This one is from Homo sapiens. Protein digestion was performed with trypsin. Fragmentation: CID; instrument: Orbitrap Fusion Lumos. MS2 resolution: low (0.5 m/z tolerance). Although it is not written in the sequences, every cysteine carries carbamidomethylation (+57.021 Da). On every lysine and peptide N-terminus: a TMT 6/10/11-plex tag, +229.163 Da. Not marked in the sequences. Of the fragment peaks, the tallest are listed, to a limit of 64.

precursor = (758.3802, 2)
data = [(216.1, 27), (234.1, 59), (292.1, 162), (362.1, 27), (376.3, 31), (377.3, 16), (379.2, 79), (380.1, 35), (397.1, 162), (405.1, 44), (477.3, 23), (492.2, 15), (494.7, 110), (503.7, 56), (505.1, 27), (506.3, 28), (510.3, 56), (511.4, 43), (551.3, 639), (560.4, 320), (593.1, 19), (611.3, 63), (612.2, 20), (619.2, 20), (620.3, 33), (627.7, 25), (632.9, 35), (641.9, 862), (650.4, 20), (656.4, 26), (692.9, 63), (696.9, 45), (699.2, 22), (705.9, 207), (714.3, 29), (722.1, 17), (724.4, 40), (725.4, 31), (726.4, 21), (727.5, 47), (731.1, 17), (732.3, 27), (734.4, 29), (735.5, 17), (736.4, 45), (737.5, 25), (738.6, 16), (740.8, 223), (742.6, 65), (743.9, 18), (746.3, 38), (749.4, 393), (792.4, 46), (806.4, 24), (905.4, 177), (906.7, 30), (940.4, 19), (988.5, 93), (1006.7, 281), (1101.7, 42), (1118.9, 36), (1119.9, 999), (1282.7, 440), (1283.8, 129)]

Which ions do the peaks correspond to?
234.1 [y2] | 397.1 [y3] | 510.3 [y4] | 611.3 [y5] | 724.4 [y6] | 620.3 [b3] | 792.4 [b5] | 905.4 [b6] | 1282.7 [b9] | 216.1 [y2-H2O] | 379.2 [y3-H2O] | 988.5 [b7-H2O] | 1101.7 [b8-H2O] | 477.3 [a2] | 749.4 [parent-H2O²⁺] | 612.2 [y5 isotope] | 1283.8 [b9 isotope]

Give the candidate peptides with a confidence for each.
FQDGDLTLYQS
Chance of being right: 0.99

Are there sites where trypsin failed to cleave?
No missed cleavages.